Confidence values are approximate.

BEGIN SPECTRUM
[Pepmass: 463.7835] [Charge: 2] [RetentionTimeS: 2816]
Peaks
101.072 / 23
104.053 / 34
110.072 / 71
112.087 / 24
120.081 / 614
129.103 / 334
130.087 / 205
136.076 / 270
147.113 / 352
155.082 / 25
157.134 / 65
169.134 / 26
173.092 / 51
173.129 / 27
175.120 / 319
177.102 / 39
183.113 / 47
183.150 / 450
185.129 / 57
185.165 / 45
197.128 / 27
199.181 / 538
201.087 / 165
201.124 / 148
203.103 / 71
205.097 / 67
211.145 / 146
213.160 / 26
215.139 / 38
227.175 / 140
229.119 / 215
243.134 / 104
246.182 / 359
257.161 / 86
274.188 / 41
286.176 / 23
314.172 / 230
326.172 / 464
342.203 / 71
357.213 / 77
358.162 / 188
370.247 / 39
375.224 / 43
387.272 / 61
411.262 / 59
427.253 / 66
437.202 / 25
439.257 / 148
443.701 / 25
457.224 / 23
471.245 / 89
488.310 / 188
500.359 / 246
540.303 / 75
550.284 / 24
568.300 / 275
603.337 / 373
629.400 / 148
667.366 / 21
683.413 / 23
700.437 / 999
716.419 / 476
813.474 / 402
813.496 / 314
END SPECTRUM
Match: IPLDLEVK
Match confidence: confident
Lower-ranked matches: none found
Mods: none
Elemental formula: C43H75N9O13
Calculated mass: 925.5484 Da
Matched intensity: 45%
Bonds covered: 7 of 7
From protein: Transposase (putative) YhgA-like domain-containing protein (HMPREF9195_02332, A0AA87NQ78)
Precursor neutral mass: 925.552 Da
Residues whose order the peaks leave open: none
Fragment ions: 147.113 y1, 246.182 y2, 375.224 y3, 488.310 y4, 603.337 y5, 716.419 y6, 813.474 y7, 211.145 b2, 439.257 b4, 129.103 y1-H2O, 130.087 y1-NH3, 357.213 y3-H2O, 183.150 a2, 411.262 a4, 326.172 internal PLD, 342.203 internal LDL, 358.162 internal DLE, 471.245 internal LDLE, 568.300 internal PLDLE, 667.366 internal PLDLEV
Apparently also in the isolation window: IIAEIIVR (2+), giving 175.120 y1, 227.175 b2, 274.188 y2, 387.272 y3, 427.253 b4, 500.359 y4, 629.400 y5, 700.437 y6

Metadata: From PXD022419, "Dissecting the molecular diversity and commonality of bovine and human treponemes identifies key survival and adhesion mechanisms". Conditions of this sample: material: cell pellet. Proteins were subjected to digestion with trypsin. Source instrument: Q Exactive.